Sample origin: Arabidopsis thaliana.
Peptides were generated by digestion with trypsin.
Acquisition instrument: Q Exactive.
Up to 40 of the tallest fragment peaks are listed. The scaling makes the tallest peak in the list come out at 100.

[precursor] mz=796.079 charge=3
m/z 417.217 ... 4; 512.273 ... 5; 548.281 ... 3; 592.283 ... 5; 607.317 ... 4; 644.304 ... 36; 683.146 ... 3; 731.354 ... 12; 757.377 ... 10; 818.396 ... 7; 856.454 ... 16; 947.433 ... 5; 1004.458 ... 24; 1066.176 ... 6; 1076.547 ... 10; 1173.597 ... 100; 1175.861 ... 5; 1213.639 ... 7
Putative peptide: KLQQTPTPM(ox)ATPGYVIPEENR (good)
Molecular formula: C104H168N28O34S | Calculated monoisotopic mass: 2385.1998 Da | Explained intensity: 75% | Backbone bonds with an ion: 5 of 20 | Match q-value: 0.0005 | Observed mass: 2385.215 Da
Peak labels: y10+ = 1173.597; y5+ = 644.304; y7+ = 856.454; y6+ = 757.377; y9+ = 1076.547; b11+ = 1213.639; b9-H2O++ = 512.273; PGYV internal = 417.217; b11++ = 607.317; b10-NH3++ = 548.281